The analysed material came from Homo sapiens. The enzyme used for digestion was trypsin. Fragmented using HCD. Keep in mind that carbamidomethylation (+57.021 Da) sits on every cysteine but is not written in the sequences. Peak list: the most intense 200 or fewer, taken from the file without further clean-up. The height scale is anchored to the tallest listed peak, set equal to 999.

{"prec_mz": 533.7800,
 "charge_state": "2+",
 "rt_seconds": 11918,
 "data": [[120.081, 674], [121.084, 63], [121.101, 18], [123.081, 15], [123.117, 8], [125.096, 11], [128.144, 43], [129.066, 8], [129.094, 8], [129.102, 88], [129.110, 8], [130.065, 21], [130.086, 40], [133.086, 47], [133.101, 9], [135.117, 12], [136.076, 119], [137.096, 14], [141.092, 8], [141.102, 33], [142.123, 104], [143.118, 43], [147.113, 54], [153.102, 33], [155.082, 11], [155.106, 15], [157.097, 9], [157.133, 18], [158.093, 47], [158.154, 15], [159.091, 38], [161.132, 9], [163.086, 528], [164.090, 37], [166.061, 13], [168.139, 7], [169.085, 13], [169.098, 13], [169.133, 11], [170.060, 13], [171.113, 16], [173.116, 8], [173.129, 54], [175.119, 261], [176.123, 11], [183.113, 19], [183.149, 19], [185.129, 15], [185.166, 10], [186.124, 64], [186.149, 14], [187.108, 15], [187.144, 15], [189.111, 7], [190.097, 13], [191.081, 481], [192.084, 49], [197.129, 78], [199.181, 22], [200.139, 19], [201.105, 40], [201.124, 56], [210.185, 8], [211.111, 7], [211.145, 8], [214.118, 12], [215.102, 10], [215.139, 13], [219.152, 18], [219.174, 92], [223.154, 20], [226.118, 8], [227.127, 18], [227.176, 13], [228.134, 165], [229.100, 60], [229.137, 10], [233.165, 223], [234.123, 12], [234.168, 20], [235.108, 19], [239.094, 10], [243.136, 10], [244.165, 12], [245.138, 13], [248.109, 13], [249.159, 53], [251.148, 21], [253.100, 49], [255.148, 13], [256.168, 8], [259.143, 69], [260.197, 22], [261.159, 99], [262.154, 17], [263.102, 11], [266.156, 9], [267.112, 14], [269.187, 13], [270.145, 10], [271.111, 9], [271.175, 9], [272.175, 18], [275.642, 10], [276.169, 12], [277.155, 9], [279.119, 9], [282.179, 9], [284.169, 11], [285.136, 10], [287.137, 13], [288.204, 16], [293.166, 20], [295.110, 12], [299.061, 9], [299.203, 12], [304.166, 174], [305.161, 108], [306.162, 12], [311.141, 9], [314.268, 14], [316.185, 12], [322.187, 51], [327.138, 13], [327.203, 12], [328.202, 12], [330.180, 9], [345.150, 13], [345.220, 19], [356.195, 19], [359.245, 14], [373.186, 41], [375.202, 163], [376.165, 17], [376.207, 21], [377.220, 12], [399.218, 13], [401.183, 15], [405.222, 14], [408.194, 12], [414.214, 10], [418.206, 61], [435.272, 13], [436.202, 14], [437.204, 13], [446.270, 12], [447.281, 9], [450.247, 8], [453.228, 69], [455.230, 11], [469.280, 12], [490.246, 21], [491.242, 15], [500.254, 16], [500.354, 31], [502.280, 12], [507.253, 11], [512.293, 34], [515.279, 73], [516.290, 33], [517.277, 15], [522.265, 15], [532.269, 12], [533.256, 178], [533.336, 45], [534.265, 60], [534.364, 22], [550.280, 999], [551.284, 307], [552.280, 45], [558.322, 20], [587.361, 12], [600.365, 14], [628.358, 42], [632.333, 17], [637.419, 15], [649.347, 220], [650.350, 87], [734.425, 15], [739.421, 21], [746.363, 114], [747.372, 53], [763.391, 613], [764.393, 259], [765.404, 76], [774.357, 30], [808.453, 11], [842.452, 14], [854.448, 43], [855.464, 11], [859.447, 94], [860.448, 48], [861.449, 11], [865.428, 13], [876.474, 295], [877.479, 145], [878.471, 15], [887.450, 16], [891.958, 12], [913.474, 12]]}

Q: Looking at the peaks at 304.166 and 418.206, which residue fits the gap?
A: Here the gap is 114.040, a match for asparagine (N) with its residue mass of 114.043.

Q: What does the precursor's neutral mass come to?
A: 1065.545 Da, which is the difference m/z − 1.00728 multiplied by 2.

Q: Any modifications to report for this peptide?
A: Yes. Mods: carbamylation on the N-terminus.

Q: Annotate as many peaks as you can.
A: 175.119 y1; 322.187 y2; 453.228 y3; 550.280 y4; 275.642 y4++; 649.347 y5; 763.391 y6; 876.474 y7; 191.081 b1; 304.166 b2; 418.206 b3; 517.277 b4; 158.093 y1-NH3; 305.161 y2-NH3; 436.202 y3-NH3; 532.269 y4-H2O; 746.363 y6-NH3; 859.447 y7-NH3; 401.183 b3-NH3; 500.254 b4-NH3; 163.086 a1; 276.169 a2; 169.133 int. VP-CO; 186.124 int. NV-CO; 197.129 int. VP; 200.139 int. LN-CO; 201.105 int. PM-CO; 214.118 int. NV; 228.134 int. LN; 229.100 int. PM; 327.203 int. LNV; 120.081 imm(F); 121.084 imm(F) isotope; 164.090 a1 isotope; 176.123 y1 isotope; 192.084 b1 isotope; 229.137 int. LN isotope; 306.162 y2-NH3 isotope; 551.284 y4 isotope; 650.350 y5 isotope; 747.372 y6-NH3 isotope; 764.393 y6 isotope; 765.404 y6 2nd isotope; 860.448 y7-NH3 isotope; 861.449 y7-NH3 2nd isotope; 877.479 y7 isotope

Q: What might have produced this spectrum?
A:
1. [+43.0058]-FLNVPMFR: 90%

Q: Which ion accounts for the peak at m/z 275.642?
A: That peak, m/z 275.642, is y4++: the last 4 residues (PMFR), charge 2+.

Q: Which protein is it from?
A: Exportin-1 (XPO1, O14980), residues 254 to 261.

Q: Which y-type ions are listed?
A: y1, y2, y3, y4, y5, y6 and y7.